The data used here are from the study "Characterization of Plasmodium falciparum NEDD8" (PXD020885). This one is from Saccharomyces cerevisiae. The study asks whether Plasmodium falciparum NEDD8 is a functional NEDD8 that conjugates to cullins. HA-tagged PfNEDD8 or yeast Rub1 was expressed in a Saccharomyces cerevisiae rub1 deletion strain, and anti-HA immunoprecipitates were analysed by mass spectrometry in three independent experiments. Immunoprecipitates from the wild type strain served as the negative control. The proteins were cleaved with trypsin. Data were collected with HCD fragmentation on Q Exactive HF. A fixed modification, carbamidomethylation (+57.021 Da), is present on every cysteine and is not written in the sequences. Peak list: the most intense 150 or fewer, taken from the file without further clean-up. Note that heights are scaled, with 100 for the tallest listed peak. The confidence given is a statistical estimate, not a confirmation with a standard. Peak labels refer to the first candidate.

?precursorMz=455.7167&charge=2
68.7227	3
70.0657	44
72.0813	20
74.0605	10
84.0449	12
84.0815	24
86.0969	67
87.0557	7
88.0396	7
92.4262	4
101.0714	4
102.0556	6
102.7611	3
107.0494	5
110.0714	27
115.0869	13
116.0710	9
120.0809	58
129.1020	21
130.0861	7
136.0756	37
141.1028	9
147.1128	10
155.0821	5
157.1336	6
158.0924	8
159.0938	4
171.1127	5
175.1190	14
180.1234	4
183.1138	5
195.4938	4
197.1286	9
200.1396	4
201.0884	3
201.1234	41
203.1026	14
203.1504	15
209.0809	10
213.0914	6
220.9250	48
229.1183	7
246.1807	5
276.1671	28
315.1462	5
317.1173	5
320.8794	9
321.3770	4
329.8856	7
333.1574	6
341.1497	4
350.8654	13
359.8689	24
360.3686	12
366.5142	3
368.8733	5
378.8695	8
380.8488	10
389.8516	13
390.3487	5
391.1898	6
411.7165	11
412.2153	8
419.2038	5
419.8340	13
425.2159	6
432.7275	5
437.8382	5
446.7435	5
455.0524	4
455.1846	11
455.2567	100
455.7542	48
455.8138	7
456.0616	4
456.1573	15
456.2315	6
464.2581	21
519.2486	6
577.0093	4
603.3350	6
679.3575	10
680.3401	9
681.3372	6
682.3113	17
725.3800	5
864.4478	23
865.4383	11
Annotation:
m/z 175.1190: y1
m/z 276.1671: y2
m/z 391.1898: y3
m/z 519.2486: y4
m/z 682.3113: y5
m/z 229.1183: b2
m/z 158.0924: y1-NH3
m/z 88.0396: a1
m/z 201.1234: a2
m/z 74.0605: imm(T)
m/z 84.0449: imm(Q-NH3)
m/z 86.0969: imm(L/I)
m/z 101.0714: imm(Q)
m/z 136.0756: imm(Y)
Possible peptides: {"DLYQDTR": "98%"}
Formula: C38H59N11O15; Theoretical neutral mass: 909.4192 Da; Error: -0.4 ppm; Bonds covered: 5 of 6; Order taken from the database: D1-L2